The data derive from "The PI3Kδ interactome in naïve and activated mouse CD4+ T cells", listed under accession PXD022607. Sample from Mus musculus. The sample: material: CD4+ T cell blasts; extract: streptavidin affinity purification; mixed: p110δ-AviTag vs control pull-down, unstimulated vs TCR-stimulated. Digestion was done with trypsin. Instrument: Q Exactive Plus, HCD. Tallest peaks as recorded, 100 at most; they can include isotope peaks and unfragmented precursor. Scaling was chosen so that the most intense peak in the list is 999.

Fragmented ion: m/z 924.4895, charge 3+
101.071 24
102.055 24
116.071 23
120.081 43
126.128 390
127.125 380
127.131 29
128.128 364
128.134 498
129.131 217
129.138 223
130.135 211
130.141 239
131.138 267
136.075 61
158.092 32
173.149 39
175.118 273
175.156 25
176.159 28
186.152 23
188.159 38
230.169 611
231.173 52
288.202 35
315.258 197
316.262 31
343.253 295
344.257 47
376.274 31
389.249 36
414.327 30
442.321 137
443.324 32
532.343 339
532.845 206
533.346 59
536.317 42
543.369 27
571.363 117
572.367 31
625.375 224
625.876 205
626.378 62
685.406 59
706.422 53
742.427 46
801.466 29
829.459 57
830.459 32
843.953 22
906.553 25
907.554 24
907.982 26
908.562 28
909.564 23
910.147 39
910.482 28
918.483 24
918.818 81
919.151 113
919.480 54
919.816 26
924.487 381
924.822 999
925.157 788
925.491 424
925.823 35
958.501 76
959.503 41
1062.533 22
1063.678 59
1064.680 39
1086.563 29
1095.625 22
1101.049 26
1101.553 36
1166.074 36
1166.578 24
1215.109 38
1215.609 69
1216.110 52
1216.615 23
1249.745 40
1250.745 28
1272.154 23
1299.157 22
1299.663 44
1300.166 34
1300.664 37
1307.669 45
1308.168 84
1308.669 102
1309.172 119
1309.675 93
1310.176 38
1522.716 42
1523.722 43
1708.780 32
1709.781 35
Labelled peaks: 101.071 immonium Q | 102.055 immonium E | 120.081 immonium F | 126.128 reporter | 127.125 reporter | 127.131 reporter | 128.128 reporter | 128.134 reporter | 129.131 reporter | 129.138 reporter | 130.135 reporter | 130.141 reporter | 131.138 reporter | 136.075 immonium Y | 158.092 y1-NH3 | 175.118 y1 | 230.169 tag ion | 231.173 tag ion isotope | 288.202 y2 | 315.258 a1 | 316.262 a1 isotope | 343.253 b1 | 344.257 b1 isotope | 389.249 y3 | 414.327 a2 | 442.321 b2 | 443.324 b2 isotope | 532.343 y7++ | 532.845 y7++ isotope | 533.346 y7++ 2nd isotope | 536.317 y4 | 543.369 a3 | 571.363 b3 | 572.367 b3 isotope | 625.375 y9++ | 625.876 y9++ isotope | 626.378 y9++ 2nd isotope | 685.406 b4 | 706.422 y6 | 742.427 b5 | 801.466 a6 | 829.459 b6 | 830.459 b6 isotope | 918.483 prec-H2O+++ | 918.818 prec-NH3+++ | 919.151 prec-NH3+++ isotope | 919.480 prec-NH3+++ 2nd isotope | 919.816 prec-NH3+++ 3rd isotope | 924.487 prec+++ | 924.822 prec+++ isotope | 925.157 prec+++ 2nd isotope | 925.491 prec+++ 3rd isotope | 958.501 b7 | 959.503 b7 isotope | 1063.678 y7 | 1064.680 y7 isotope | 1086.563 b8 | 1101.049 y18++ | 1101.553 y18++ isotope | 1215.109 y20++ | 1215.609 y20++ isotope | 1216.110 y20++ 2nd isotope | 1216.615 y20++ 3rd isotope | 1249.745 y9 | 1250.745 y9 isotope | 1522.716 b12 | 1523.722 b12 isotope | 1708.780 b14 | 1709.781 b14 isotope
Peptide call: (+229.16)-IVENGSEQGTYDADK(+229.16)GIFTIR
How sure: 99%
Close rivals: none
Formula: C116[13C]8H197N29[15N]2O40 | Theoretical neutral mass: 2770.4543 Da | Backbone bonds with an ion: 15 of 20 | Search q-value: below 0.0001 | Measured neutral mass: 2770.447 Da